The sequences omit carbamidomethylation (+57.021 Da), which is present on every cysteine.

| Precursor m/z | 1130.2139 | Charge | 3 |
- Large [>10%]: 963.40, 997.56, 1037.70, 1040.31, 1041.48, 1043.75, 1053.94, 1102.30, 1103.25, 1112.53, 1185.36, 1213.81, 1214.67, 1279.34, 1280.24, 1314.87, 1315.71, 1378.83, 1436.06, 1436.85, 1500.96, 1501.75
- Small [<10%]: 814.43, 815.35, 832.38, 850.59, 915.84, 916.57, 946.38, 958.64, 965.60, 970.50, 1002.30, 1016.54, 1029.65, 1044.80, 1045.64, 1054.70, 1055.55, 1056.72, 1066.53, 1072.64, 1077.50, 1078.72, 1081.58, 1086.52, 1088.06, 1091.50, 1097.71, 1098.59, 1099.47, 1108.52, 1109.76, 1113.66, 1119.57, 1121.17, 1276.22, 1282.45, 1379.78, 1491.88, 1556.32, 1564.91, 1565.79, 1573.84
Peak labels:
970.50: y8
915.84: y16++
997.56: y17++ +Y
1053.94: y18++ +L
1185.36: y20++ +VY
1213.81: y21++ +G
1279.34: y22++ +M
1314.87: y23++ +A
1436.06: y25++ +DQ
1500.96: y26++ +E
1564.91: y27++ +Q
1043.75: y27+++
832.38: b7
963.40: b8 +M
1119.57: b10 +GV
1282.45: b11 +Y
1088.06: b19++
946.38: b8-NH3
1378.83: y24++ or b24-H2O++
Call: FLQEDQAMGVYLYGELMVSEDARQQQLAR
Estimated confidence: 99%
Molecular formula: C147H230N40O48S2
Error: -0.9 ppm
Backbone bonds with an ion: 13 of 28
Neutral mass: 3387.620 Da

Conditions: Synthetic tryptic peptide pools, 1 h LC gradient, Orbitrap Fusion Lumos, DDA with HCD, ion trap CID, ETD fragmentation methods. Conditions of this sample: run type: standard; material: synthetic tryptic peptide pool. Fragmentation | CID. Fragment tolerance: 0.5 m/z. No biological sample was used; the peptides were synthesised.